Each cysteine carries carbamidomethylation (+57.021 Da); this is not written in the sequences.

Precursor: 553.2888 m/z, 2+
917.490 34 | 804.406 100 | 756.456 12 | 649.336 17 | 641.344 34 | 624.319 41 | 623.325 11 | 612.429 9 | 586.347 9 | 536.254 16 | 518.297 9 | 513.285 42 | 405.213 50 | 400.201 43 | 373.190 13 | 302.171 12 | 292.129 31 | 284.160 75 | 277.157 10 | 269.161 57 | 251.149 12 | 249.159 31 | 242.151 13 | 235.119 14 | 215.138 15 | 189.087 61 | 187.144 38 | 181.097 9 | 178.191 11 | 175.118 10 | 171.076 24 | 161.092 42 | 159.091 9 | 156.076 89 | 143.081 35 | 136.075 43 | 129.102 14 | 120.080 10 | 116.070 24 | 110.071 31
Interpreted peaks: 156.076 = y_1 +H, 269.161 = y_2 +L, 400.201 = y_3 +M, 513.285 = y_4 +L, 641.344 = y_5 +Q, 804.406 = y_6 +Y, 917.490 = y_7 +I, 189.087 = b_2 +ST, 302.171 = b_3 +I, 251.149 = y_2-H2O, 624.319 = y_5-NH3, 171.076 = b_2-H2O, 284.160 = b_3-H2O, 161.092 = a_2, 187.144 = internal TI-CO, 215.138 = internal TI, 242.151 = internal QL, 249.159 = internal IY-CO, 277.157 = internal IY, 292.129 = internal YQ, 373.190 = internal QLM, 405.213 = internal IYQ, 518.297 = internal IYQL, 536.254 = internal YQLM, 110.071 = H immonium, 136.075 = Y immonium
Match: STIYQLMLH
Confidence: firm
Elemental formula: C50H80N12O14S; Theoretical neutral mass: 1104.5638 Da; Error: -0.6 ppm; Share of listed intensity explained: 83%; Cleavages seen: 7 of 8; Organism: Homo sapiens; Measured neutral mass: 1104.563 Da; Specificity: one end was not made by the enzyme; Order taken from the database: S1-T2

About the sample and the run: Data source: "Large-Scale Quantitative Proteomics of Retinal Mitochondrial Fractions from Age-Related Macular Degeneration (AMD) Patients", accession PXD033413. Organism(s): Homo sapiens. The sample: material: retinal pigment epithelium, organelle-enriched fraction; clinical group: early AMD (Minnesota Grading System stage 2). Protease for the digest: trypsin. What were the spectra measured on? Orbitrap Fusion Lumos.